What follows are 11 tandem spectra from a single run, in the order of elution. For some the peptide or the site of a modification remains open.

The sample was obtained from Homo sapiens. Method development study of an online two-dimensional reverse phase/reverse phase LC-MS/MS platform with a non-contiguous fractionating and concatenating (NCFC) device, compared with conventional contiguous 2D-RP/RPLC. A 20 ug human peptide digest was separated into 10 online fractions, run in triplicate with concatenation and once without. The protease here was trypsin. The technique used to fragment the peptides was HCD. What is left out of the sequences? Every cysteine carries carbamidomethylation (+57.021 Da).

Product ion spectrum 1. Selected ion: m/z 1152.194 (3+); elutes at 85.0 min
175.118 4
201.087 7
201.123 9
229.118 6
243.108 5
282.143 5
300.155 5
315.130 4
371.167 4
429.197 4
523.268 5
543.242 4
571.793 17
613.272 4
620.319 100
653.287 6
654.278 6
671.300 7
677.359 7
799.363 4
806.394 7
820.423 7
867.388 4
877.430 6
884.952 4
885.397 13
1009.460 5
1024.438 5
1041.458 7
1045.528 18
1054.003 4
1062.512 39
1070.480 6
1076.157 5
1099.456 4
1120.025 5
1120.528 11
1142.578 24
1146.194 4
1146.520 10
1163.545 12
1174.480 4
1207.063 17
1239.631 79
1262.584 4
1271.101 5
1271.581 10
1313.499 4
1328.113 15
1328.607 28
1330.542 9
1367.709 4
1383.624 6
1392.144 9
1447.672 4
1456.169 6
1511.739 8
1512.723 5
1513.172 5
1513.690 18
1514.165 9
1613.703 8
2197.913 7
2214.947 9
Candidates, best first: {"EVAENQQNQSSDPEEEKGSQPPPAAESQSSLR isolated at M+1": "90%"}
Fragment assignments:
y1 175.118
AE internal 201.087
a2 201.123
b2 229.118
NQ internal 243.108
b3-18 282.143
b3 300.155
AEN internal 315.130
NQQ internal 371.167
b4 429.197
y10^2 523.268
b5 543.242
y11^2 571.793
y12^2 620.319
b6-18 653.287
b6-17 654.278
b6 671.300
y6 677.359
b7 799.363
y7 806.394
y16^2 820.423
y8 877.430
y17^2 884.952
b9-17 1024.438
b9 1041.458
y10 1045.528
y20-17^2 1054.003
y20^2 1062.512
b20-17^2 1099.456
y21^2 1120.025
y21^2 13C 1120.528
y11 1142.578
parent-17^3 1146.194
parent-17^3 13C 1146.520
y22^2 1163.545
y23^2 1207.063
y12 1239.631
y24-17^2 1262.584
y24^2 1271.101
y25^2 1328.113
y25^2 13C 1328.607
b12 1330.542
y26-17^2 1383.624
y26^2 1392.144
y27-17^2 1447.672
y27^2 1456.169
y15 1511.739
y28^2 1513.172
b20-17 2197.913
b20 2214.947

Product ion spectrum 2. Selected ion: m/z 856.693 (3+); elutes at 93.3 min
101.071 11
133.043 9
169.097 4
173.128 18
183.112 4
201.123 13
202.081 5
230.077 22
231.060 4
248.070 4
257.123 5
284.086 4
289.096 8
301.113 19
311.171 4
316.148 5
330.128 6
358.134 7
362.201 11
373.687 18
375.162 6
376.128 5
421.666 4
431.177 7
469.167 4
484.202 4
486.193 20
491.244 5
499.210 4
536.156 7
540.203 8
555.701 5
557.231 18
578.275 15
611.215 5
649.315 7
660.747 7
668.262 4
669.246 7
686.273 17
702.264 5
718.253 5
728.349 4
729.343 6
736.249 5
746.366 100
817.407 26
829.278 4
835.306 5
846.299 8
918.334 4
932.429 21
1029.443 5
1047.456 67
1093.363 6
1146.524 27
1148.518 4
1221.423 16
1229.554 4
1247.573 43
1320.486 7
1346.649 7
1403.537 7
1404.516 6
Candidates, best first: {"NDAGQAECSCQVTVDDAPASENTK isolated at M+1": "90%"}
Fragment assignments:
Imm-Q 101.071
Imm-C(cam) 133.043
AP internal 169.097
VT-28 internal 173.128
VT-18 internal 183.112
VT internal 201.123
a2 202.081
b2 230.077
DD internal 231.060
CS internal 248.070
AGQ internal 257.123
b3-17 284.086
CQ internal 289.096
b3 301.113
TVD internal 316.148
VDD internal 330.128
b4 358.134
y3 362.201
y7^2 373.687
SCQ internal 376.128
TVDD internal 431.177
b5-17 469.167
b5 486.193
y4 491.244
PASEN internal 499.210
CSCQ internal 536.156
b6-17 540.203
b6 557.231
y5 578.275
y6 649.315
b7-18 668.262
b7-17 669.246
b7 686.273
y7-18 728.349
y7-17 729.343
y7 746.366
y8 817.407
b8-17 829.278
b8 846.299
y9 932.429
y10-18 1029.443
y10 1047.456
b10 1093.363
y11 1146.524
b11 1221.423
y12-18 1229.554
y12 1247.573
b12 1320.486
y13 1346.649
b13-18 1403.537
b13-17 1404.516

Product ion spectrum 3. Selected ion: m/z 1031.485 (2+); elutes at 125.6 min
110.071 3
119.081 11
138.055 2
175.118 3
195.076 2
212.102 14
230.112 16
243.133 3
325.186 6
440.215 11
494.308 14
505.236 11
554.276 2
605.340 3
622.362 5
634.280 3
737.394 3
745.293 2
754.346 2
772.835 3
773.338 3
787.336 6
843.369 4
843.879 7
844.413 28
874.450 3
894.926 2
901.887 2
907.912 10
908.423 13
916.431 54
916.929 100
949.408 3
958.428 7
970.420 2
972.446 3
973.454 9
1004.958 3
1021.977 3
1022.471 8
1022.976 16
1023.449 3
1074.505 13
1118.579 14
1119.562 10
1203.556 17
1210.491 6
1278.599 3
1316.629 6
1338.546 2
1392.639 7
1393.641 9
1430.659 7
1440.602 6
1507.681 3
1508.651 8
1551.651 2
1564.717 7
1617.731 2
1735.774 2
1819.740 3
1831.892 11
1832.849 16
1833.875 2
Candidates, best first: {"TQPN(deam)LDNCPFHDQPHLK": "60%", "TQPNLDN(deam)CPFHDQPHLK": "25%"}
Fragment assignments (top candidate):
Imm-H 110.071
b2-18 212.102
b2 230.112
y4 494.308
y5-17 605.340
y5 622.362
y6 737.394
y12^2 754.346
y7 874.450
b15^2 901.887
y15-18^2 907.912
y15-17^2 908.423
y15^2 916.929
b16-18^2 949.408
b16^2 958.428
y16-17^2 972.446
parent-18^2 1022.471
parent-17^2 1022.976
y9 1118.579
y10 1278.599
y11 1392.639
y11 13C 1393.641
b12 1440.602
y12 1507.681
y14 1735.774
y15 1832.849

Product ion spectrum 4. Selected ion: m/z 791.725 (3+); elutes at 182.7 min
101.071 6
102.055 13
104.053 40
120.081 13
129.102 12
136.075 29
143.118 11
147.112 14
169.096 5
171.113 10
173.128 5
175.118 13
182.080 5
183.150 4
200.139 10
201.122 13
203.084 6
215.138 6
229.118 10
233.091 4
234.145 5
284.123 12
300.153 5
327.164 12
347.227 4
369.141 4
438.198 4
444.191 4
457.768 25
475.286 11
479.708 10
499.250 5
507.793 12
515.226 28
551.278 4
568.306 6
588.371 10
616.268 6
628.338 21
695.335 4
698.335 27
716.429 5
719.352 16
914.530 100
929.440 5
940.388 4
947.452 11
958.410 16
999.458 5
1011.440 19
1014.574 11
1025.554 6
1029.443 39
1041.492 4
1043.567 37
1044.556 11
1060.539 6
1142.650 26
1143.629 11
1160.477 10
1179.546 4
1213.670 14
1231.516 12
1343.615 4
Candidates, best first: {"QAEGLSEDGAAMAVEPTQIQLSK": "99%"}
Fragment assignments:
a1 101.071
Imm-E 102.055
Imm-M 104.053
y1-18 129.102
GL-28 internal 143.118
y1 147.112
GL internal 171.113
LS-28 internal 173.128
LS internal 201.122
AM internal 203.084
VE internal 229.118
y2 234.145
EGL internal 300.153
PTQ internal 327.164
y3 347.227
b4-17 369.141
y8^2 457.768
y4 475.286
b5 499.250
PTQIQ internal 568.306
y5 588.371
y6 716.429
y8 914.530
y18-17^2 929.440
b10 958.410
b11-18 1011.440
y9-18 1025.554
b11 1029.443
y9 1043.567
y10 1142.650
b12 1160.477
y11 1213.670
b13 1231.516

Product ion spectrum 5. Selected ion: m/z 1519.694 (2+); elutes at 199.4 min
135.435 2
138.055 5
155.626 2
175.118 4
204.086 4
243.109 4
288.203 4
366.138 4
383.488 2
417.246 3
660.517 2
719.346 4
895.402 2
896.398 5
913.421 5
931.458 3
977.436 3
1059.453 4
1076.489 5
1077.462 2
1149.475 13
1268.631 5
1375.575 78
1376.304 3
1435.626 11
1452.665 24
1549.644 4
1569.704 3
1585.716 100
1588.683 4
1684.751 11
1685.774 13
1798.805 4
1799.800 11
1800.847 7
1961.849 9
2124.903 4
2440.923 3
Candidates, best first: {"LLNQEEGEYYNVPIPEGDEEGNMELR isolated at M+1": "90%"}
Fragment assignments:
y1 175.118
NQ internal 243.109
y2 288.203
y3 417.246
y6 719.346
b8-18 895.402
b8-17 896.398
b8 913.421
y8 977.436
b9-17 1059.453
b9 1076.489
y10 1149.475
y12 1375.575
b12-17 1435.626
b12 1452.665
y14 1585.716
y16 1798.805
y16 13C 1799.800

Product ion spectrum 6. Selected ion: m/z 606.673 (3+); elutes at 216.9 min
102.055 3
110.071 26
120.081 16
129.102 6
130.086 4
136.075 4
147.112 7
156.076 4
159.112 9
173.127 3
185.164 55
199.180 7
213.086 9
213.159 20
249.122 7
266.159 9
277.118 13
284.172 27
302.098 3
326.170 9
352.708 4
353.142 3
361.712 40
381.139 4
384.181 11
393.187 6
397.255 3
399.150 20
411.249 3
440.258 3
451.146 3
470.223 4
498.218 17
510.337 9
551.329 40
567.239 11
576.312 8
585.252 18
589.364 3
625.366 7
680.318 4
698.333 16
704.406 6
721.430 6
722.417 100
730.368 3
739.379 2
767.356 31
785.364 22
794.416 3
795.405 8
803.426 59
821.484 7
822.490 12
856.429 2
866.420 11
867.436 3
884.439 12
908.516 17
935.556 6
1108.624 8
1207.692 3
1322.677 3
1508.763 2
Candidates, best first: {"VLPN(deam)GEVSLSVPDLIHK": "99%"}
Fragment assignments:
Imm-E 102.055
Imm-H 110.071
y1-18 129.102
y1-17 130.086
y1 147.112
a2 185.164
PN(deam) internal 213.086
b2 213.159
y2-18 266.159
y2 284.172
N(deam)GE internal 302.098
LPN(deam) internal 326.170
y6-18^2 352.708
y6^2 361.712
y3 397.255
PN(deam)GE internal 399.150
y7^2 411.249
PN(deam)GEV internal 498.218
y4 510.337
PDLIH internal 576.312
PN(deam)GEVS internal 585.252
y5 625.366
y6-18 704.406
y6 722.417
y15-18^2 794.416
y15^2 803.426
y7 821.484
y8 908.516
y10 1108.624
y11 1207.692

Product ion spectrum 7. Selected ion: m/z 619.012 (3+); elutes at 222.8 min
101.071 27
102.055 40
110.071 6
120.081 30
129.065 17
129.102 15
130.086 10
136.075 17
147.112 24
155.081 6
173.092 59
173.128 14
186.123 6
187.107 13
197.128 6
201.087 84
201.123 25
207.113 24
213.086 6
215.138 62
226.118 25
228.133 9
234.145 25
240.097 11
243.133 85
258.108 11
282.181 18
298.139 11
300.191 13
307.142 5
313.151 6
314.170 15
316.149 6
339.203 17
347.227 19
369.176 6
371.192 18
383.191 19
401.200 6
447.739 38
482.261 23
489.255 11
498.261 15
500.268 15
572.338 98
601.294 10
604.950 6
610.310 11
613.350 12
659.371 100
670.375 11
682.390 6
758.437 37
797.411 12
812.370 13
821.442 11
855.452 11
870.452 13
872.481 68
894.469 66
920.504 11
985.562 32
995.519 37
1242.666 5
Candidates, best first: {"AELSVLEQLNVSPQISK": "99%"}
Fragment assignments:
Imm-Q 101.071
Imm-E 102.055
y1-18 129.102
y1-17 130.086
y1 147.112
a2 173.092
LS-28 internal 173.128
SV internal 187.107
b2 201.087
LS internal 201.123
EL-28 internal 215.138
PQ internal 226.118
LN internal 228.133
y2 234.145
EQ-18 internal 240.097
EL internal 243.133
EQ internal 258.108
LSV-18 internal 282.181
LSV internal 300.191
SPQ internal 313.151
b3 314.170
PQI internal 339.203
y3 347.227
LEQ internal 371.192
b4-18 383.191
b4 401.200
b5-18 482.261
b5 500.268
y5 572.338
b6 613.350
y6 659.371
y7 758.437
y8-17 855.452
b8 870.452
y8 872.481
y9 985.562
y11 1242.666

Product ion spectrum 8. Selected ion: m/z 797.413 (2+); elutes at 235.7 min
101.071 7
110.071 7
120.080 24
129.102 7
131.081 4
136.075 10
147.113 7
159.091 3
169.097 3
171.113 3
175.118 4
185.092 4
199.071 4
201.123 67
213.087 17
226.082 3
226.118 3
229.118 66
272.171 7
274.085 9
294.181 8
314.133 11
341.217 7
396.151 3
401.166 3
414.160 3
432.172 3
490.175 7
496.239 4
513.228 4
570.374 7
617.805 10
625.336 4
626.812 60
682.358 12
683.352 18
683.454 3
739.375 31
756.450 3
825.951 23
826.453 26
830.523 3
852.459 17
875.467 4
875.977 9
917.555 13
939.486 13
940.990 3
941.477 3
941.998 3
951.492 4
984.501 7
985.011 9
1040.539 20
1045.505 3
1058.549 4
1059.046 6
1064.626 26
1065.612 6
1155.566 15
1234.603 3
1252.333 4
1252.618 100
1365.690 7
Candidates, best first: {"DILPDTSLGGPSFFK": "99%"}
Fragment assignments:
Imm-F 120.080
y1-18 129.102
y1 147.113
LG internal 171.113
PS internal 185.092
a2 201.123
PD internal 213.087
b2 229.118
y2 294.181
PDT internal 314.133
PDTS internal 401.166
y12-18^2 617.805
y5 625.336
y12^2 626.812
y6 682.358
y13^2 683.352
y7 739.375
y8 852.459
y9 939.486
y10 1040.539
y11 1155.566
y12-18 1234.603
y12 1252.618
y13 1365.690

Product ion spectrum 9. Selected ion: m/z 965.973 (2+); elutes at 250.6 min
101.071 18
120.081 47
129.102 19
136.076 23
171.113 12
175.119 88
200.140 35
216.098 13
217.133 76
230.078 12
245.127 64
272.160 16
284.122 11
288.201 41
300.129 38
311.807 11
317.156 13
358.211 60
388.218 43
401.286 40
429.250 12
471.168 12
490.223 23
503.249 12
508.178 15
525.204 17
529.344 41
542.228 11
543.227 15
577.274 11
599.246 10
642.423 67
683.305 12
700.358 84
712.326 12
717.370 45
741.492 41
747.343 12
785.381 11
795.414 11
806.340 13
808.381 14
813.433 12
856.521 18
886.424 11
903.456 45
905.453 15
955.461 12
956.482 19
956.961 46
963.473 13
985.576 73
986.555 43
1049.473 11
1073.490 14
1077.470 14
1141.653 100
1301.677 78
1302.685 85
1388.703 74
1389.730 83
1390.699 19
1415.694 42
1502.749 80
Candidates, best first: {"AGNGQNSCGVEDVLQLLR isolated at M+1": "85%"}
Fragment assignments:
a2 101.071
y1 175.119
y2 288.201
b4 300.129
y3 401.286
b6-17 525.204
y4 529.344
b6 542.228
b6 13C 543.227
y5 642.423
y6 741.492
y7 856.521
parent-18^2 956.482
parent-17^2 956.961
y8 985.576
y10 1141.653
y11 1301.677
y11 13C 1302.685
y12 1388.703
y13 1502.749

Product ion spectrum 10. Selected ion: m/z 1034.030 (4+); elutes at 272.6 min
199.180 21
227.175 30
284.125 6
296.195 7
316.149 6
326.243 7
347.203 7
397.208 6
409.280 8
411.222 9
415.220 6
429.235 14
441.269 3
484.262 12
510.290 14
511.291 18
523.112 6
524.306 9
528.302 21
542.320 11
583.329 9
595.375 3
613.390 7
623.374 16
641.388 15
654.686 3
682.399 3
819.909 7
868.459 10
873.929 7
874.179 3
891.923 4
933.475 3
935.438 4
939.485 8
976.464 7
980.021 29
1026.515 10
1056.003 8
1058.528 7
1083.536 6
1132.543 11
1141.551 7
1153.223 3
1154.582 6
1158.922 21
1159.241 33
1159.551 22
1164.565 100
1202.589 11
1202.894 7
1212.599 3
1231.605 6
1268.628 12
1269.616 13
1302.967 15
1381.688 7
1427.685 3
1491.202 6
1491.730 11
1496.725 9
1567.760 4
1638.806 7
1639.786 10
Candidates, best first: {"LLVDSLPPSTKPFQEAQSELNQAAADLNQSAGEVVHATR isolated at M+1": "85%"}
Fragment assignments:
a2 199.180
b2 227.175
DSL internal 316.149
b3 326.243
y3 347.203
b4 441.269
y4 484.262
b5-18 510.290
b5-18 13C 511.291
b5 528.302
y5 583.329
a6 613.390
b6-18 623.374
b6 641.388
y6 682.399
y16^2 819.909
y8 868.459
y9 939.485
y19^2 976.464
y10 1026.515
y22-17^2 1132.543
y11 1154.582
y33^3 1164.565
y24-18^2 1231.605
y12 1268.628
y36^3 1269.616
y13 1381.688
y28^2 1491.202
y14 1496.725
y15 1567.760
y16 1638.806

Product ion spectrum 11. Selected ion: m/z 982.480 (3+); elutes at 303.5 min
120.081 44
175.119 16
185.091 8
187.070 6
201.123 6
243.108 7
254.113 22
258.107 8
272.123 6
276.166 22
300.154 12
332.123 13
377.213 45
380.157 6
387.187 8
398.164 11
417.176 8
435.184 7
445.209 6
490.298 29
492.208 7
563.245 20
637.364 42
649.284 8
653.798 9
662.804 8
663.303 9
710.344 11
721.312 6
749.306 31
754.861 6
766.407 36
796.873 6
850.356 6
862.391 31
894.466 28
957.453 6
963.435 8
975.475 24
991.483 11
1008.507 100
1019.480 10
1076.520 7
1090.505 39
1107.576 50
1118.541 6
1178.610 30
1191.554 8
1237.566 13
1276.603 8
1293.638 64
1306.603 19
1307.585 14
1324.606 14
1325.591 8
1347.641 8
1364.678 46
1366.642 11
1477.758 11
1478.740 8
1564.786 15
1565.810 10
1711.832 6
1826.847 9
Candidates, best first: {"(carb)-TPSSYGAGELLDFSLADAVNQEFLTTR": "99%"}
Fragment assignments:
Imm-F 120.081
y1 175.119
PS internal 185.091
GE internal 187.070
SL internal 201.123
NQ internal 243.108
PSS-18 internal 254.113
QE internal 258.107
PSS internal 272.123
y2 276.166
GEL internal 300.154
y3 377.213
SLAD internal 387.187
b4-18 398.164
PSSY internal 435.184
y4 490.298
PSSYG internal 492.208
PSSYGA internal 563.245
y5 637.364
y6 766.407
y7 894.466
y8-17 991.483
y8 1008.507
y9 1107.576
y10 1178.610
y11-17 1276.603
y11 1293.638
y12-17 1347.641
y12 1364.678
y13 1477.758
y14 1564.786